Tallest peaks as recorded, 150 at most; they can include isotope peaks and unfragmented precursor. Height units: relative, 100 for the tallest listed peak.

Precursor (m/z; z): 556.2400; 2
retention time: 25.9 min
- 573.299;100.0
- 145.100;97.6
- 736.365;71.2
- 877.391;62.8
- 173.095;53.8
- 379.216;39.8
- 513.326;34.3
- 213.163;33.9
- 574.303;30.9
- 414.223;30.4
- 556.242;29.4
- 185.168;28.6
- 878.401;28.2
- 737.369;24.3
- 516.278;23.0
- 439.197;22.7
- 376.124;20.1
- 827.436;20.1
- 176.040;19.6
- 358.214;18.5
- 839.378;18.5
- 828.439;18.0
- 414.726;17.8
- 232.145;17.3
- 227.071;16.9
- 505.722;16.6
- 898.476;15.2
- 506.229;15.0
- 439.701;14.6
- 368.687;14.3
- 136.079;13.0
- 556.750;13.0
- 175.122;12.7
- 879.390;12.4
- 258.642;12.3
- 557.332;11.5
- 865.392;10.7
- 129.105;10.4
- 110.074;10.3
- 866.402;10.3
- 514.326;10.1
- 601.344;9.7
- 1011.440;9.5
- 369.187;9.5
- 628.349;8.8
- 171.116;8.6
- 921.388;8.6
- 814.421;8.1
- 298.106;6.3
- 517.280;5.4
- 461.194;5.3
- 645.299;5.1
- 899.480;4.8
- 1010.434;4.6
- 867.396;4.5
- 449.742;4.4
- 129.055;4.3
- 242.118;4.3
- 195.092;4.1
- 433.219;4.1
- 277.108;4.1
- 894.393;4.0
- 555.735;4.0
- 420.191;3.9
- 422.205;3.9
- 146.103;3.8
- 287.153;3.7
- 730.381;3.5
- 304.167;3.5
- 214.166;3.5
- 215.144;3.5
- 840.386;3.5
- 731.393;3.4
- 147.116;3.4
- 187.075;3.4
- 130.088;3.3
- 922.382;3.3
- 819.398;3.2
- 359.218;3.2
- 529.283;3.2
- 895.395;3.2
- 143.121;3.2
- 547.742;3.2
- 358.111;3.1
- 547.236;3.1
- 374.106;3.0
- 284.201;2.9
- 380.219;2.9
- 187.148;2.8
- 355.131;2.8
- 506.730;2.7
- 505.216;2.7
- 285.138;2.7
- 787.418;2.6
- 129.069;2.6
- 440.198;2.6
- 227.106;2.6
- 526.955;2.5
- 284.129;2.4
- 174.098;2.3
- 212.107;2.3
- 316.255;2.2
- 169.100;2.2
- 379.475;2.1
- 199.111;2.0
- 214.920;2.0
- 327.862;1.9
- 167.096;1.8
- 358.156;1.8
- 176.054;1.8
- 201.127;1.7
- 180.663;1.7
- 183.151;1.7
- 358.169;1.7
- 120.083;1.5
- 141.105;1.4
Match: [+43.0058]-TAC[+57.0215]YGHFGR
P(correct): 99%
Error: -1.0 ppm | Matched intensity: 29% | Bonds covered: 6 of 8 | Species: Homo sapiens
Assignments: 573.30 is y5, 736.37 is y6, 379.22 is y3, 574.30 is y5+i, 737.37 is y6+i, 516.28 is y4, 232.15 is y2, 368.69 is y6^2, 136.08 is imm. Y, 175.12 is y1, 258.64 is y4^2, 110.07 is imm. H, 369.19 is y6^2+i, 517.28 is y4+i, 287.15 is y5^2, 547.74 is precursor-17^2, 380.22 is y3+i, 358.16 is internal YGH, 120.08 is imm. F

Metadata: Taxon: Homo sapiens. Enzyme: trypsin. Fragmentation = HCD.